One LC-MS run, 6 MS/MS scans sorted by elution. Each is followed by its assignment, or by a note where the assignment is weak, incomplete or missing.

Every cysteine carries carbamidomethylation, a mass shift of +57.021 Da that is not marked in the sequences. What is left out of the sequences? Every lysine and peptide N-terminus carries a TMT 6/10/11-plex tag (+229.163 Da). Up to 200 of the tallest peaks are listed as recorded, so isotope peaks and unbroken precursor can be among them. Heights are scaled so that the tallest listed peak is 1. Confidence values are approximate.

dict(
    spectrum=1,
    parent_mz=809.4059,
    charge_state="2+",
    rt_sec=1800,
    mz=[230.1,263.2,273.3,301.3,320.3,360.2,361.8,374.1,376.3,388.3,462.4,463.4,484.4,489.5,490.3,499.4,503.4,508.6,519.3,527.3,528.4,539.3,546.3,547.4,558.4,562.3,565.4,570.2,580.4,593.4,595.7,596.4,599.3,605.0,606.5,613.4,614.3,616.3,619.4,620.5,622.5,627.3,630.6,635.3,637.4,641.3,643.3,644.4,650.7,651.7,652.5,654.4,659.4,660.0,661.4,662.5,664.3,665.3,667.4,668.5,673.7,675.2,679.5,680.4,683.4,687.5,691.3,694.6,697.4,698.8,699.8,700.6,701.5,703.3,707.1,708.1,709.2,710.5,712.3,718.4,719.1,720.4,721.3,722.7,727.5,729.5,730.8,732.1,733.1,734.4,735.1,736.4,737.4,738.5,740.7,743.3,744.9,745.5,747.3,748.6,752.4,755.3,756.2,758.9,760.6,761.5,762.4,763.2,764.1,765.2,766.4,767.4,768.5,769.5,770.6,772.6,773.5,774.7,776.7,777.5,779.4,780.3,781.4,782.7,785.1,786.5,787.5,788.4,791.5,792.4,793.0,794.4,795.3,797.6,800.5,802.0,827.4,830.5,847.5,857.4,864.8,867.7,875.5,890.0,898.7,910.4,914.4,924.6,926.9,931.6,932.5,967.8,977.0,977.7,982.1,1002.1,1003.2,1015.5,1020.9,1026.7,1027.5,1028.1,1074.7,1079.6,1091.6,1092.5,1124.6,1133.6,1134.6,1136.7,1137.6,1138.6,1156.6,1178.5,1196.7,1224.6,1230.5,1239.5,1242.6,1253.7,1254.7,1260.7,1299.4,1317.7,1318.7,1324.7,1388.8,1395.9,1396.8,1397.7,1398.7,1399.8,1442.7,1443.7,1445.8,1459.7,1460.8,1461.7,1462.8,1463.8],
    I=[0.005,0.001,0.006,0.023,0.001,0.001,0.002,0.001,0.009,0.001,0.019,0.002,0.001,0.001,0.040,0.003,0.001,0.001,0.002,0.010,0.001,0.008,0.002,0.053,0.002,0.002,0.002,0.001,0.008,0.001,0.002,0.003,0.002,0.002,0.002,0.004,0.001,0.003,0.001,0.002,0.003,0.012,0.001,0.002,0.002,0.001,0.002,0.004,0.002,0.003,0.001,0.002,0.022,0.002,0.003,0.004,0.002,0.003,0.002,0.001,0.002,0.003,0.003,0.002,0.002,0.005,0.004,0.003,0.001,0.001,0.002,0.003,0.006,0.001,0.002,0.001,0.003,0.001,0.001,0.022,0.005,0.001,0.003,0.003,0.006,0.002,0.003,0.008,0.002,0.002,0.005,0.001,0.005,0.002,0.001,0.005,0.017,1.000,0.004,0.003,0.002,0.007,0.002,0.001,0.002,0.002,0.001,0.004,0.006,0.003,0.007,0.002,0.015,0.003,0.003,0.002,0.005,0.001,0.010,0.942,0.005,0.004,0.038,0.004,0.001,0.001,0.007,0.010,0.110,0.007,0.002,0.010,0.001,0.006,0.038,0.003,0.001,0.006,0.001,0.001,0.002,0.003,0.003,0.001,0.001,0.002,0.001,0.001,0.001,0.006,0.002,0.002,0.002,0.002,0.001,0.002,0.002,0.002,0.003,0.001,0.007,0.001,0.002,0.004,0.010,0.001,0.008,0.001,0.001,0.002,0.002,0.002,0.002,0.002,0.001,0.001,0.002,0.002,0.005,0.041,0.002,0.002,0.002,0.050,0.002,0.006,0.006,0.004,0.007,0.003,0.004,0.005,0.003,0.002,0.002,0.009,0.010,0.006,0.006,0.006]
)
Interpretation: APECTSGM[+15.9949]YK (low)
Annotated peaks: {"1317.7": "y(9)", "800.5": "precursor-H2O^2", "301.3": "b(1)", "1318.7": "y(9) isotope"}

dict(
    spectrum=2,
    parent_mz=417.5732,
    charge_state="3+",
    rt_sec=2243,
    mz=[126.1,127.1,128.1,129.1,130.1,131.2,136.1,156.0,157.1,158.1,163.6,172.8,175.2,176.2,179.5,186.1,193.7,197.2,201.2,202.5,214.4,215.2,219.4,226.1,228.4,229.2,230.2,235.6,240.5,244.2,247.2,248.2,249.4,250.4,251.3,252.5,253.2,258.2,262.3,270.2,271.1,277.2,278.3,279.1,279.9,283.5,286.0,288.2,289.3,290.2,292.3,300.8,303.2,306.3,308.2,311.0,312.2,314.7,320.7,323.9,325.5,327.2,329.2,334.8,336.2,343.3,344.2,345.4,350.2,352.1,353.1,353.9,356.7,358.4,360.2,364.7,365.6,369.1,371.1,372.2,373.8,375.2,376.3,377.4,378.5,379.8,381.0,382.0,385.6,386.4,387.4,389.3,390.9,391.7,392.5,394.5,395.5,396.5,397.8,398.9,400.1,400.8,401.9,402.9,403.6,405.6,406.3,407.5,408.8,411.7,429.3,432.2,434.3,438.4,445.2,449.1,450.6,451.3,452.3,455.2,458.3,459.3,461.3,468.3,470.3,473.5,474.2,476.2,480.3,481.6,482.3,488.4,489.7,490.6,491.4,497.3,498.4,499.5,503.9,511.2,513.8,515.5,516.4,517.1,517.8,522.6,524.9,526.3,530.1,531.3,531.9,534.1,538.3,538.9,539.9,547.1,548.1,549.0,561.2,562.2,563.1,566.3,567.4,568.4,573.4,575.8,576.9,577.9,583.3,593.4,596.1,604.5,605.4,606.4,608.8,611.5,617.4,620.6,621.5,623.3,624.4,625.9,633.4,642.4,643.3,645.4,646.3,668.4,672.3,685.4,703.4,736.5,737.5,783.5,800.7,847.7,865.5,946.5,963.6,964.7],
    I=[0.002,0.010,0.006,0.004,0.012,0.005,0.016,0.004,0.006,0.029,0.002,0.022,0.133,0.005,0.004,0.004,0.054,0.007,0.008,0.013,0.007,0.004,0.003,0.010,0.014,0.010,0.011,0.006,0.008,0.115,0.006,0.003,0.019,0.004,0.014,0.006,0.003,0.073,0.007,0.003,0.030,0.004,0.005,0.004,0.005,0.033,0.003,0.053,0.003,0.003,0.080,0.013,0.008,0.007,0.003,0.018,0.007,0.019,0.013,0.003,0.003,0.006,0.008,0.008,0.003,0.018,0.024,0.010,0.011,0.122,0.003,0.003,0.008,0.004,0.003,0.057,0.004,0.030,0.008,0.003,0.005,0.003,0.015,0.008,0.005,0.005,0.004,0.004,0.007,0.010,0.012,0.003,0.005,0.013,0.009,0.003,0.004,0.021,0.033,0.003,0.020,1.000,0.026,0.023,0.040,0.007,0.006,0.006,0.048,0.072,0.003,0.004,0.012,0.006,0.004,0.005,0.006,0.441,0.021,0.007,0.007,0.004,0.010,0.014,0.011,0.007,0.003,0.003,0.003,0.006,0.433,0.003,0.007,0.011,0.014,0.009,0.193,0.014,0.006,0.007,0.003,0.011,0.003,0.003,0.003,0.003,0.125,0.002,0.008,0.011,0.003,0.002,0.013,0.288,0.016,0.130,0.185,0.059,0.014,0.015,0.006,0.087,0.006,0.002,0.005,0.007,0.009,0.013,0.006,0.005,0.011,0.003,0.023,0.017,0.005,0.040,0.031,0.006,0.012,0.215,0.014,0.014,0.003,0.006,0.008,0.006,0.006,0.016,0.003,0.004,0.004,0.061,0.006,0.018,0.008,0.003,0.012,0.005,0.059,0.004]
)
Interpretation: REIGDYIR (high)
Calculated mass: 1249.6982 Da
Annotated peaks: {"400.8": "b(5)^2", "451.3": "y(3)", "482.3": "b(6)^2", "538.9": "b(7)^2", "623.3": "y(5)", "498.4": "b(2)-NH3", "175.2": "y(1)", "566.3": "y(4)", "258.2": "b(2)^2", "736.5": "y(6)", "963.6": "b(6)", "193.7": "b(1)^2", "288.2": "y(2)", "611.5": "b(3)-NH3", "158.1": "y(1)-NH3", "605.4": "y(5)-H2O", "452.3": "y(3) isotope", "499.5": "b(2)-NH3 isotope", "624.4": "y(5) isotope", "737.5": "y(6) isotope", "567.4": "y(4) isotope", "964.7": "b(6) isotope"}

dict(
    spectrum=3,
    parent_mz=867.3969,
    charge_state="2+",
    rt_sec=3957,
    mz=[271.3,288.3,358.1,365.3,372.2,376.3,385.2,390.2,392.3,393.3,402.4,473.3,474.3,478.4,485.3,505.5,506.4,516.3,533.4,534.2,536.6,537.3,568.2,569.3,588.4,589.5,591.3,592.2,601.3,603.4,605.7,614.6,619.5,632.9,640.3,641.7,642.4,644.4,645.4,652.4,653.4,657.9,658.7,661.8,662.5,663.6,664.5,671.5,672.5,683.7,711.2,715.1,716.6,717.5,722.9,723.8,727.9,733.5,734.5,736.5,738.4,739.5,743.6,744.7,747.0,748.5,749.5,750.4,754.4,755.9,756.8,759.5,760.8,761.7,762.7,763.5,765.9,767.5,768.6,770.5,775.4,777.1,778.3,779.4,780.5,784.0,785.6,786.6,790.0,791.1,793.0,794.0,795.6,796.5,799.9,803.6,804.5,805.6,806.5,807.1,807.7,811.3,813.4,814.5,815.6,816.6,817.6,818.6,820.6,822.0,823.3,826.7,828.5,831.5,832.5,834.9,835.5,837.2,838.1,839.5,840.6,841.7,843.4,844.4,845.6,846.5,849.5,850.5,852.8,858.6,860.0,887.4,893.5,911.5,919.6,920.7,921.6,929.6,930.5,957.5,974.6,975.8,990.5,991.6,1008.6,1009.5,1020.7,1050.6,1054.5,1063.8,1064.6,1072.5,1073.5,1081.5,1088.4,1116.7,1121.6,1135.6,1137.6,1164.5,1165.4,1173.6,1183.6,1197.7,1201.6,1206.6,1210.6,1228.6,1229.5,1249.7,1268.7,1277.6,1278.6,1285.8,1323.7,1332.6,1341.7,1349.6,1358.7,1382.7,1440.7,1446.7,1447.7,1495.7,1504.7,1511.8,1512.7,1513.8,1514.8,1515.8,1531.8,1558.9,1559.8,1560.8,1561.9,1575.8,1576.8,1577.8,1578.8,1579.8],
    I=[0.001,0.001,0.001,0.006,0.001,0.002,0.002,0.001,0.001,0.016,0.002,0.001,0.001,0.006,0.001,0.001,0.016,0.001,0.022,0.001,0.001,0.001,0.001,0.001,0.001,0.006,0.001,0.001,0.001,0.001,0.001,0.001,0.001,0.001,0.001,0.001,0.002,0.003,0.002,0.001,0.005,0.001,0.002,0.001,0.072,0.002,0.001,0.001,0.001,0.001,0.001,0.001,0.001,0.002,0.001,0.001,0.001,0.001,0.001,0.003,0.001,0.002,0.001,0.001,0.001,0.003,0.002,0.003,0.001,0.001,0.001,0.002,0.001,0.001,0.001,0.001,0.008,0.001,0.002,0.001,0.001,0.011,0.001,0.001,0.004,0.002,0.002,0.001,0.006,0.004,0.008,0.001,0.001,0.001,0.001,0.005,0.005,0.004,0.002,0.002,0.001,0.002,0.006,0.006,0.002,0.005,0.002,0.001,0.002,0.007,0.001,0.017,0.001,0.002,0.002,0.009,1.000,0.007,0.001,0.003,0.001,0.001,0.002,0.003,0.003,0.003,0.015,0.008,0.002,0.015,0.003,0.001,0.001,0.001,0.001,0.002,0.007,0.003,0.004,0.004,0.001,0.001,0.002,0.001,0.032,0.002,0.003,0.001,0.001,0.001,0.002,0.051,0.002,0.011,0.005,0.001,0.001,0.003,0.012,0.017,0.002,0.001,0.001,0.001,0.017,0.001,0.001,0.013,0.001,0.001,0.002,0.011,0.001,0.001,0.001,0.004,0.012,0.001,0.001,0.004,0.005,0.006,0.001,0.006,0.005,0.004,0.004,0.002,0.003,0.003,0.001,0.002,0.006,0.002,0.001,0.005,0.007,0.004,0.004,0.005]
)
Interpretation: YIM[+15.9949]CGSDEMNIR (fairly high)
Calculated mass: 1732.7786 Da
Annotated peaks: {"662.5": "y(5)", "1072.5": "b(7)", "533.4": "y(4)", "663.6": "y(5) isotope", "1073.5": "b(7) isotope", "534.2": "y(4) isotope"}

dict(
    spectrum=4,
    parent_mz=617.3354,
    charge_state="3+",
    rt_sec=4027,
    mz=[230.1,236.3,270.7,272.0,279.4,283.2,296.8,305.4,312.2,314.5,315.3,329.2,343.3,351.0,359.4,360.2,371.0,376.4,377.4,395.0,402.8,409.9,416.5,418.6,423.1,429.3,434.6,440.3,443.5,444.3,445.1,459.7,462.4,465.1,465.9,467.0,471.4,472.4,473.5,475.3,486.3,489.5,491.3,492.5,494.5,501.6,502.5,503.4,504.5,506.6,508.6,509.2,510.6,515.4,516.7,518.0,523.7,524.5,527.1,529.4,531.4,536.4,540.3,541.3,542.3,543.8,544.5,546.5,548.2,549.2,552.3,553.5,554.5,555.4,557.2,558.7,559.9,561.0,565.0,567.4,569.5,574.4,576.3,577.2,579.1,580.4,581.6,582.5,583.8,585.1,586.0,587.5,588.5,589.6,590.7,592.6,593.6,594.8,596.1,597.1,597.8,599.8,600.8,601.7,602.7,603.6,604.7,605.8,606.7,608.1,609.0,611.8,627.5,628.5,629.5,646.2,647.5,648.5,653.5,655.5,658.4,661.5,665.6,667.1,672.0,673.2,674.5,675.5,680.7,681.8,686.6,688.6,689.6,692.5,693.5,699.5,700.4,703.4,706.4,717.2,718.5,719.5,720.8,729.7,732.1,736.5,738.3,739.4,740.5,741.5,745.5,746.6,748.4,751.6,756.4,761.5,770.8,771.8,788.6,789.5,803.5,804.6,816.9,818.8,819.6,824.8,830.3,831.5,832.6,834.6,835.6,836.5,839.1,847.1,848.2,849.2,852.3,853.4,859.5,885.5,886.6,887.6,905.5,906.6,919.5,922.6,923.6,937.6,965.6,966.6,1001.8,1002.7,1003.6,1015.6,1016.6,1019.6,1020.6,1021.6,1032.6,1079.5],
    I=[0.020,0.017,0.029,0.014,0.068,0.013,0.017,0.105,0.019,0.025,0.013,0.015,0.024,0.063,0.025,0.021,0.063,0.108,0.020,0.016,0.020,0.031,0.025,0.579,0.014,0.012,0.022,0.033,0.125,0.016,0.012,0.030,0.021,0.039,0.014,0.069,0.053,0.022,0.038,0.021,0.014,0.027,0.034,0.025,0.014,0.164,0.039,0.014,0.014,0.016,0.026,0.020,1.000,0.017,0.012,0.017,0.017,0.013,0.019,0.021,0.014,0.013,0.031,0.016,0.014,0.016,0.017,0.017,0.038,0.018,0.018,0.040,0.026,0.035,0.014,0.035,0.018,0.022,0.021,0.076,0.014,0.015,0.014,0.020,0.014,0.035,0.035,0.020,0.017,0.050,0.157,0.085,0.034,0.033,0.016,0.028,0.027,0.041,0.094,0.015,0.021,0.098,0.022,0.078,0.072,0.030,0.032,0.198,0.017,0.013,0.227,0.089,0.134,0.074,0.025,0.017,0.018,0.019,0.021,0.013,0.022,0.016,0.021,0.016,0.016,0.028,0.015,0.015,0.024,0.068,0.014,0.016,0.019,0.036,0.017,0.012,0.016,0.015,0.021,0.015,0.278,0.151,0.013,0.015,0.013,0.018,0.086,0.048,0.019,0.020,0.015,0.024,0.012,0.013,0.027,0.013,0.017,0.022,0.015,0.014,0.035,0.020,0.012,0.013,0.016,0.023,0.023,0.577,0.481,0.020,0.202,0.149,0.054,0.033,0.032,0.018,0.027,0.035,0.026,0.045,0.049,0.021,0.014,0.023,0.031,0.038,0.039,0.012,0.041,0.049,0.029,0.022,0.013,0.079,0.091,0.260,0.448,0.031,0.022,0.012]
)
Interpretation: IQSCIPSPGQLQHR (high)
Calculated mass: 1848.9831 Da
Annotated peaks: {"510.6": "y(9)^2", "418.6": "y(7)^2", "831.5": "b(5)", "718.5": "b(4)", "1019.6": "y(9)", "835.6": "y(7)", "501.6": "y(9)-H2O^2", "719.5": "b(4) isotope", "611.8": "precursor-H2O^3", "1015.6": "b(7)", "471.4": "b(2)", "553.5": "y(4)", "922.6": "y(8)", "440.3": "y(3)", "343.3": "b(1)", "472.4": "b(2) isotope"}

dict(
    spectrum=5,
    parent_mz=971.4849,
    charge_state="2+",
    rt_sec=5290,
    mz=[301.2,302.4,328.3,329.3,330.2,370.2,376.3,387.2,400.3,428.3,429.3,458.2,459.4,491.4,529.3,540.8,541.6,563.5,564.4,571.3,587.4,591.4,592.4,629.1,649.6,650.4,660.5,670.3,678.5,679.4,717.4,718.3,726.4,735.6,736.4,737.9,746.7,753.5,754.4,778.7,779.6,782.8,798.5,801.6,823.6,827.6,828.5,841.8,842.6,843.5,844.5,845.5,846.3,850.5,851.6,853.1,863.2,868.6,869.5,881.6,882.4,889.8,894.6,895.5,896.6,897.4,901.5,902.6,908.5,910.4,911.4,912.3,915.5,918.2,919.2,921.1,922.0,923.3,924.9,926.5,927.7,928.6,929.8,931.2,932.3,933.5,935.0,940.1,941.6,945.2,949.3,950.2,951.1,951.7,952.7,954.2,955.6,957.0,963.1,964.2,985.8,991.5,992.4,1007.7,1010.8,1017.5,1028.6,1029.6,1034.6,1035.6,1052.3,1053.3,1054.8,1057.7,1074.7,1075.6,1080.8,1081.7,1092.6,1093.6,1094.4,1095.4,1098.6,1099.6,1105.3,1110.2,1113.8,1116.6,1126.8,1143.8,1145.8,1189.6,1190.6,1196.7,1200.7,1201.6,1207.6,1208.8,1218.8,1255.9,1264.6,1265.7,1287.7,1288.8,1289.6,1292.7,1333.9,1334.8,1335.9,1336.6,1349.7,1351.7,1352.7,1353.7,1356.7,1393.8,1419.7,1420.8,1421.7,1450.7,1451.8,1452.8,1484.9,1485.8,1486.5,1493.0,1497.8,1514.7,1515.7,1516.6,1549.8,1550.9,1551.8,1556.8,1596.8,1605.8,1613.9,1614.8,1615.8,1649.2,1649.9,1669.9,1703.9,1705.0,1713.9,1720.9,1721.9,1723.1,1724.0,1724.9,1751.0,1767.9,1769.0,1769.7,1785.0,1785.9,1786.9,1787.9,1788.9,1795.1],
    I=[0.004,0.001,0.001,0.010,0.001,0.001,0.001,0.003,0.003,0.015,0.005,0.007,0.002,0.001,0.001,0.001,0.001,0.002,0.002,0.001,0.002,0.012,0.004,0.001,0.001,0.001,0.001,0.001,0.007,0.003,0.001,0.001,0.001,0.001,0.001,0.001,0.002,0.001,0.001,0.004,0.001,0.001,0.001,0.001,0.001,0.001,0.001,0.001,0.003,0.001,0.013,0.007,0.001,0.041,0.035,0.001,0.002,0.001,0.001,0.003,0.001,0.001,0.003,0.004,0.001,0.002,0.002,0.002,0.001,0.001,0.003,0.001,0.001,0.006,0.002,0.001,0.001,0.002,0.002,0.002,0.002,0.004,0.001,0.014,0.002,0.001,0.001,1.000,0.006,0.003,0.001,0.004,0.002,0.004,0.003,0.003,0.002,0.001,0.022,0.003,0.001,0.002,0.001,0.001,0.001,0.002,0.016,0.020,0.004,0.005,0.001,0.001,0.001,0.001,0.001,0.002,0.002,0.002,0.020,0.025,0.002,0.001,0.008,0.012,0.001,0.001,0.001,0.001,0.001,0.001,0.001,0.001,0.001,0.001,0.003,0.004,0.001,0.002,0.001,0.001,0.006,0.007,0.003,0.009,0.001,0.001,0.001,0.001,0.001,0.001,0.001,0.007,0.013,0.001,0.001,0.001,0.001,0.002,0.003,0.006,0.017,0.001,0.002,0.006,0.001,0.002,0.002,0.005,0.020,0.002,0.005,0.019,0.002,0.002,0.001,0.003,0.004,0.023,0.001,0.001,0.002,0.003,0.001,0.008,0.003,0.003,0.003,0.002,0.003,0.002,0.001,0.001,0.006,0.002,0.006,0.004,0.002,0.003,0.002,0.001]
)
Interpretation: VVYSGDTM[+15.9949]PCEALVR (fairly high)
Calculated mass: 1940.9539 Da
Annotated peaks: {"850.5": "b(6)"}

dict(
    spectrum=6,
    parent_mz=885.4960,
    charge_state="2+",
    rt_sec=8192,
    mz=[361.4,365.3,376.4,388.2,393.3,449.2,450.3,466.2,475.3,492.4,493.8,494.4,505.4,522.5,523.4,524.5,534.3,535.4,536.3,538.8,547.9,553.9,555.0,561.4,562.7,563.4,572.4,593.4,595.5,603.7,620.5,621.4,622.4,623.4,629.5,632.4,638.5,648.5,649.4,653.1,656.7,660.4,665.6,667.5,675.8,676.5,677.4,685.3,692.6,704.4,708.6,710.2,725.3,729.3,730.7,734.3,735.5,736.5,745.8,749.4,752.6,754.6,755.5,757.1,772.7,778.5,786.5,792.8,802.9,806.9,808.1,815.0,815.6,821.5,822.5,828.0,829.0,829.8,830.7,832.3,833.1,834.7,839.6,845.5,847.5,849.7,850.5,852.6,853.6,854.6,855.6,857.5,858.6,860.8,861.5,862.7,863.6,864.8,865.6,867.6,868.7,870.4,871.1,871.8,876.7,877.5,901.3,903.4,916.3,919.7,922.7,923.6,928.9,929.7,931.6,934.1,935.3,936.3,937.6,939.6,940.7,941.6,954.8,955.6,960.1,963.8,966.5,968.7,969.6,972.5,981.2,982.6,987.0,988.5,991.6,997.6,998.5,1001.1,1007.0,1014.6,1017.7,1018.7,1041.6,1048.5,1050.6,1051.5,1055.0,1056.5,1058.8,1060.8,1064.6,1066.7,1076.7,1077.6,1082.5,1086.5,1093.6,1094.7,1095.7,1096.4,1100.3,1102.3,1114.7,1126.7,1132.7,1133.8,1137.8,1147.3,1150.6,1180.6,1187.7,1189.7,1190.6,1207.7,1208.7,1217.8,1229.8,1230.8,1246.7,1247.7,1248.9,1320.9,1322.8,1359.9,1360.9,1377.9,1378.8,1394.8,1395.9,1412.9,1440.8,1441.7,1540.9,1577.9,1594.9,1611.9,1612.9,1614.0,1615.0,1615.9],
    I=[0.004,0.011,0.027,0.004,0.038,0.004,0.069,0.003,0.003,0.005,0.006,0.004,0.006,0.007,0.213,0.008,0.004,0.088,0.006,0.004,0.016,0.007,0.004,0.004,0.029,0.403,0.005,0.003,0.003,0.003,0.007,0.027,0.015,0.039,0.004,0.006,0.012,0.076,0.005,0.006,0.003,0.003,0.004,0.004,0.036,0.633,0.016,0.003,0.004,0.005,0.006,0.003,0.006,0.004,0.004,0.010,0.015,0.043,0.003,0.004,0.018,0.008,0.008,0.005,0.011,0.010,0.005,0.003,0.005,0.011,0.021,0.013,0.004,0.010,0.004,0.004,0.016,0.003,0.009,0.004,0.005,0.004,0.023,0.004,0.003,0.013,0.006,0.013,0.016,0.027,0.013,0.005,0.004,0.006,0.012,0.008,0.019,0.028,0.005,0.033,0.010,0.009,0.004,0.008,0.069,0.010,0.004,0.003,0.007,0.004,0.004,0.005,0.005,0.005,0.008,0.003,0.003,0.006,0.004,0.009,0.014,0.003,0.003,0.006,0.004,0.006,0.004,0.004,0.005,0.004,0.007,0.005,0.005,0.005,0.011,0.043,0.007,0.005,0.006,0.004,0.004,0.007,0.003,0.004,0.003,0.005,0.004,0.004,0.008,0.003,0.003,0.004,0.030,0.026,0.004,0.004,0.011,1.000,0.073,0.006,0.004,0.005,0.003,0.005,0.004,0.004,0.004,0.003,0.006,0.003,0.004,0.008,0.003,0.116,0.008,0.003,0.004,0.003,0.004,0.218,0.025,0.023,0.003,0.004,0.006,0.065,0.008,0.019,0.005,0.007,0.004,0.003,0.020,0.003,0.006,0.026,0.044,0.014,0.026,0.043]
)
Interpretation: YGLIPGTSNDFK (high)
Calculated mass: 1768.9765 Da
Annotated peaks: {"1094.7": "y(8)", "676.5": "b(4)", "563.4": "b(3)", "1247.7": "b(10)", "523.4": "y(2)", "1207.7": "y(9)", "535.4": "a(3)", "648.5": "a(4)", "1095.7": "y(8) isotope", "450.3": "b(2)", "876.7": "precursor-H2O^2", "997.6": "y(7)", "393.3": "b(1)", "1076.7": "y(8)-H2O", "376.4": "y(1)", "621.4": "y(3)-NH3", "1248.9": "b(10) isotope", "839.6": "y(5)", "1320.9": "y(10)", "677.4": "b(4) isotope", "524.5": "y(2) isotope", "1208.7": "y(9) isotope", "998.5": "y(7) isotope"}

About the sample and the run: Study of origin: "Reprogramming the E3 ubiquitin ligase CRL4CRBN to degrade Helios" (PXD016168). The sample was sourced from Homo sapiens. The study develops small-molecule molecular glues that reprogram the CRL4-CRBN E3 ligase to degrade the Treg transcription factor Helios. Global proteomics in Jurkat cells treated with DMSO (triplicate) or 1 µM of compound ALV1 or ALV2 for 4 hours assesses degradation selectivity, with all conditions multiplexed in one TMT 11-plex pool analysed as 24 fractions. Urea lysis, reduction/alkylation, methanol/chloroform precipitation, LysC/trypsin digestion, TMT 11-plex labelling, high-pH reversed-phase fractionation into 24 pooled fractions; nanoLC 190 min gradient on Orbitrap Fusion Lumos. Recorded for this sample: run type: fraction series; strain: Jurkat; material: cells; health: T-cell acute lymphoblastic leukemia cell line; time: 4 hours; tmt channels: vehicle (DMSO) x3, ALV1 1 µM, ALV2 1 µM; fraction: 18. Peptides were produced with trypsin as the protease. These are CID spectra acquired on Orbitrap Fusion Lumos. Fragments were measured at unit resolution, so match them within 0.5 m/z.